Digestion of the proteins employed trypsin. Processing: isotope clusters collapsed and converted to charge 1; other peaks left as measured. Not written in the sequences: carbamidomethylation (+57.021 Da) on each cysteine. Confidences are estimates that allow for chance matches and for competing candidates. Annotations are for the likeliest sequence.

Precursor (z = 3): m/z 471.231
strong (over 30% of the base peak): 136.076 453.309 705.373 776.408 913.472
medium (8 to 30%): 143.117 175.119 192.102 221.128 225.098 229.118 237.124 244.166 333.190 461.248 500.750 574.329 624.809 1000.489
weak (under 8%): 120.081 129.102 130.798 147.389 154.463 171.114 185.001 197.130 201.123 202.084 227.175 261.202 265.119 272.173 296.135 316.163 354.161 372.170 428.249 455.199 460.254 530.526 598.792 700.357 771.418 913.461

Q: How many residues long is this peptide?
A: Its length is 12 residues.

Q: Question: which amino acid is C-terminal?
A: R = arginine.

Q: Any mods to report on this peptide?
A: No, nothing to report.

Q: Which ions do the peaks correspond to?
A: 175.119 y1 +R | 333.190 y3 +SA | 461.248 y4 +Q | 574.329 y5 +I | 705.373 y6 +M | 776.408 y7 +A | 913.472 y8 +H | 1000.489 y9 +S | 500.750 y9^2 | 624.809 y11^2 +TF | 265.119 b2 +YT | 354.161 b6^2 | 316.163 y3-NH3 | 237.124 a2 | 225.098 internal SH | 296.135 internal SHA | 372.170 internal FSH | 120.081 immonium F | 136.076 immonium Y

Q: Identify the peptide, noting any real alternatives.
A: YTFSHAMIQSAR, almost certain

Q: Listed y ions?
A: y1, y3, y4, y5, y6, y7, y8, y9 and y11.

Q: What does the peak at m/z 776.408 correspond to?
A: The peak at m/z 776.408 is assigned to y7, which represents the last 7 residues (AMIQSAR), charge 1+.